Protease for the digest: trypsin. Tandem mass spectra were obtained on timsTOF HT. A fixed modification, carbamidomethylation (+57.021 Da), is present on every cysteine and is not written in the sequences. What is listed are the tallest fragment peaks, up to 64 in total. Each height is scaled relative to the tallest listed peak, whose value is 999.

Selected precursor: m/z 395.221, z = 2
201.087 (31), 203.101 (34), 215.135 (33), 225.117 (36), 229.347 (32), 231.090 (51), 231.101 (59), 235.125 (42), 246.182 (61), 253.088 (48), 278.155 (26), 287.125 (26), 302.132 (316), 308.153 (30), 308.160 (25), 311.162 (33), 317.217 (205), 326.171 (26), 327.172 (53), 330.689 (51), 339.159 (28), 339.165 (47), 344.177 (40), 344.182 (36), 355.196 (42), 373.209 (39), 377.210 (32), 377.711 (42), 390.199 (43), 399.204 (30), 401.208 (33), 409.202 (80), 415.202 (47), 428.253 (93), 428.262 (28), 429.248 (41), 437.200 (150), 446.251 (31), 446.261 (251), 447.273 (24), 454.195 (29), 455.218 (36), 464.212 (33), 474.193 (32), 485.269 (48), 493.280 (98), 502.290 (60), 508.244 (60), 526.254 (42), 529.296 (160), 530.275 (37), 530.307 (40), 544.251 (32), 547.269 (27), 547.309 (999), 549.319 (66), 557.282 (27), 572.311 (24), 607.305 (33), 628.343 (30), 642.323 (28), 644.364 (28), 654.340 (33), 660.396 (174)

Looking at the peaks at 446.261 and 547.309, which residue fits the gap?
Gap of 101.048 observed, consistent with residue mass 101.048 for threonine (T).

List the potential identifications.
ELTEAVK
Est. probability: 0.98

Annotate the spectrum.
int EA (201.087); y2 (246.182); y3 (317.217); b3-H2O (326.171); b3 (344.182); y4-H2O (428.253); y4 (446.261); b4-H2O (455.218); b5-H2O (526.254); y5-H2O (529.296); y5 (547.309); y6 (660.396)